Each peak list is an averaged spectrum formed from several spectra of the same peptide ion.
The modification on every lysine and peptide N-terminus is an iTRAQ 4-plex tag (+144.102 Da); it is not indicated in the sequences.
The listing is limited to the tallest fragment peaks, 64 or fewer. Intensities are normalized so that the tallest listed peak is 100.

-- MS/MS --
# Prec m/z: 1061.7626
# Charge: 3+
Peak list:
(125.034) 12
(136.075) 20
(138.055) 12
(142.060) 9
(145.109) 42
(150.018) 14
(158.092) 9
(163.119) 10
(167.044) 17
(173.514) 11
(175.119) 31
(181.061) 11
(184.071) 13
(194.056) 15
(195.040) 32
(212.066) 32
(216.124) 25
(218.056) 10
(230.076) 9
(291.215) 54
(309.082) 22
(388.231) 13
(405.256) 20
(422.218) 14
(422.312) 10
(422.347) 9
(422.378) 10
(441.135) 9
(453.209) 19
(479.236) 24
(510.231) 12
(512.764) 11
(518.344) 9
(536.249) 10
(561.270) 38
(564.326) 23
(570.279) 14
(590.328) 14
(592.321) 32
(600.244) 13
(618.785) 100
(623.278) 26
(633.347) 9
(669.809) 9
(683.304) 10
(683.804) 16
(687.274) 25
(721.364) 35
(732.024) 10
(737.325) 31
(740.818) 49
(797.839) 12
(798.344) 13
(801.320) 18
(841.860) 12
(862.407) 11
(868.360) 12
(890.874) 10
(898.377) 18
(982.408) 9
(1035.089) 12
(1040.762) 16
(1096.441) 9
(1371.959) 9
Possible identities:
#1 YNGLEERDDEDNSNNNNNMNSM(+15.99)YDR | 99%
Mods: oxidation on M22 | Molecular formula: C121[13C]3H187N40[15N]O54S2 | Monoisotopic mass: 3182.2659 Da | Bonds covered: 15 of 24 | Residues whose order the peaks leave open: Y1-N2, E6-D8, S13-N14, N15-M19, Y23-D24
Fragment matches: y1 (175.119), y3 (453.209), y4 (600.244), y5 (687.274), y6 (801.320), b2 (422.218), b3 (479.236), b4 (592.321), b5 (721.364), b8++ (561.270), b9++ (618.785), b10++ (683.304), b11++ (740.818), b12++ (797.839), b14++ (898.377), y1-NH3 (158.092), y4-CH4SO (536.249), y5-CH4SO (623.278), y6-CH4SO (737.325), y7-CH4SO (868.360), y8-CH4SO (982.408), y9-CH4SO (1096.441), a4 (564.326), Y immonium (136.075), intact tag (145.109), b10++ isotope (683.804), b12++ isotope (798.344)

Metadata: The biological material was derived from Plasmodium falciparum. How were the ions fragmented? By HCD.